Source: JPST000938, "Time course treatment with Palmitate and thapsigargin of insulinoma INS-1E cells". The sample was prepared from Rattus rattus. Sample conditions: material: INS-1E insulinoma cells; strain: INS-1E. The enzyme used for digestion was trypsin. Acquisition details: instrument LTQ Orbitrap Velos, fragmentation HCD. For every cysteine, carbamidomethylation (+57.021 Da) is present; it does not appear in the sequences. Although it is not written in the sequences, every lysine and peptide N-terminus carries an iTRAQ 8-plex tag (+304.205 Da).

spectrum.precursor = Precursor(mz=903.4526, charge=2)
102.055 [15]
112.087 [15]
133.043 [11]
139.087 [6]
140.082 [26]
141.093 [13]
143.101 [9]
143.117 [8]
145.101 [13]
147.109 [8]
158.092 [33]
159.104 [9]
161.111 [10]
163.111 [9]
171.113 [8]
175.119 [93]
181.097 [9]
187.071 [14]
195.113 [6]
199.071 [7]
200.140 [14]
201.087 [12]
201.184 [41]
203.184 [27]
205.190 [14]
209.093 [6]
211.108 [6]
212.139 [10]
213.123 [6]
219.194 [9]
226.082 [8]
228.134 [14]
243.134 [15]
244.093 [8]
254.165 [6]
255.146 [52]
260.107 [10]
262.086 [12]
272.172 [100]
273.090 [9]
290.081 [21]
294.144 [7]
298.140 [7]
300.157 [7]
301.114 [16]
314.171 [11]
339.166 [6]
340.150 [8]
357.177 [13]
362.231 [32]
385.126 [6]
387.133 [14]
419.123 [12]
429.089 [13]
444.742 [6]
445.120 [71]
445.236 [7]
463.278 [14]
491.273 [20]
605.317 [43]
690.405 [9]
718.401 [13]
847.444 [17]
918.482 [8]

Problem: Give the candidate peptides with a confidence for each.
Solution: GENLEAVVCEEPR (secure)

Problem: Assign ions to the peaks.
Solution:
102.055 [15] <E immonium>
112.087 [15] <R-NH3 immonium>
133.043 [11] <C(cam) immonium>
139.087 [6] <unknown>
140.082 [26] <unknown>
141.093 [13] <unknown>
143.101 [9] <unknown>
143.117 [8] <unknown>
145.101 [13] <unknown>
147.109 [8] <unknown>
158.092 [33] <y1-NH3>
159.104 [9] <unknown>
161.111 [10] <unknown>
163.111 [9] <unknown>
171.113 [8] <unknown>
175.119 [93] <y1>
181.097 [9] <unknown>
187.071 [14] <unknown>
195.113 [6] <unknown>
199.071 [7] <unknown>
200.140 [14] <unknown>
201.087 [12] <unknown>
201.184 [41] <unknown>
203.184 [27] <unknown>
205.190 [14] <unknown>
209.093 [6] <unknown>
211.108 [6] <unknown>
212.139 [10] <unknown>
213.123 [6] <unknown>
219.194 [9] <unknown>
226.082 [8] <unknown>
228.134 [14] <unknown>
243.134 [15] <unknown>
244.093 [8] <unknown>
254.165 [6] <y2-H2O>
255.146 [52] <y2-NH3>
260.107 [10] <unknown>
262.086 [12] <unknown>
272.172 [100] <y2>
273.090 [9] <unknown>
290.081 [21] <unknown>
294.144 [7] <unknown>
298.140 [7] <unknown>
300.157 [7] <int EAV>
301.114 [16] <unknown>
314.171 [11] <int LEA>
339.166 [6] <int ENL-H2O>
340.150 [8] <unknown>
357.177 [13] <int ENL>
362.231 [32] <b1>
385.126 [6] <unknown>
387.133 [14] <unknown>
419.123 [12] <int CEE>
429.089 [13] <unknown>
444.742 [6] <unknown>
445.120 [71] <unknown>
445.236 [7] <unknown>
463.278 [14] <a2>
491.273 [20] <b2>
605.317 [43] <b3>
690.405 [9] <a4>
718.401 [13] <b4>
847.444 [17] <b5>
918.482 [8] <b6>

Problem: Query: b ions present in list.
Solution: b1, b2, b3, b4, b5 and b6.

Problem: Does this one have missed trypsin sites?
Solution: None were missed.